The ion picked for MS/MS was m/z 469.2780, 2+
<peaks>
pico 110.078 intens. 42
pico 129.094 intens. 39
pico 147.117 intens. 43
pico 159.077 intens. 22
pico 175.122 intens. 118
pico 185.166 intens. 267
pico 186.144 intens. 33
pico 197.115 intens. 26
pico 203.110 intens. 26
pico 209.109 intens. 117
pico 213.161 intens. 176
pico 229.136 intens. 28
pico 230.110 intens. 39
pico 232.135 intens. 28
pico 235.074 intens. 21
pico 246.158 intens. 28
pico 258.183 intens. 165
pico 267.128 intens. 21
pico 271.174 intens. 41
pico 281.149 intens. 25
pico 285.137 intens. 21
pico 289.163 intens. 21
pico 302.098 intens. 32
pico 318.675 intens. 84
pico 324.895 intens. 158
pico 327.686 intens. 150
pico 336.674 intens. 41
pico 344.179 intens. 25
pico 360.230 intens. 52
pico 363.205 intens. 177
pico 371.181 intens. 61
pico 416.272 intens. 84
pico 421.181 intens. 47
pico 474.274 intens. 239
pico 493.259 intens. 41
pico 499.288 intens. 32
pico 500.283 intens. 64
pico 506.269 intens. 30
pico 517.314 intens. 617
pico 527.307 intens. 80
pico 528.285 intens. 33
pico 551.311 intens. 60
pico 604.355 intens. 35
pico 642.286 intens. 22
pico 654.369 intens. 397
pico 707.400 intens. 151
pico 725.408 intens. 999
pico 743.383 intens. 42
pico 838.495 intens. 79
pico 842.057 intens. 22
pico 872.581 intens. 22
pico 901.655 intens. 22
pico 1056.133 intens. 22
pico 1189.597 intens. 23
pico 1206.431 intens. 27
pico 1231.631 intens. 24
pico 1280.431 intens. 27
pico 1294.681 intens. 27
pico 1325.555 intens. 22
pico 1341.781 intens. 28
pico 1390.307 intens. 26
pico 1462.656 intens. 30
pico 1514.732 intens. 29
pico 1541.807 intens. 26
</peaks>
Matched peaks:
mz,ion
175.122,y1 +R
416.272,y3 +QI
517.314,y4 +T
654.369,y5 +H
327.686,y5^2+
725.408,y6 +A
363.205,y6^2+
838.495,y7 +L
213.161,b2 +VL
271.174,y2-17
500.283,y4-17
707.400,y6-18
185.166,a2
Ranking:
1. VLAHTQIR - fairly confident
Modified residues: none
Chemical formula: C41H72N14O11
Theoretical neutral mass: 936.5505 Da
Bonds covered: 6 of 7
Precursor neutral mass: 936.541 Da
Order not shown by the fragments: Q6-I7

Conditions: Experimental condition: organism: Acanthamoeba castellanii; material: trophozoite cells; method: SDS-PAGE gel bands, nanoESI LC-MS/MS. Digestion of the proteins employed trypsin.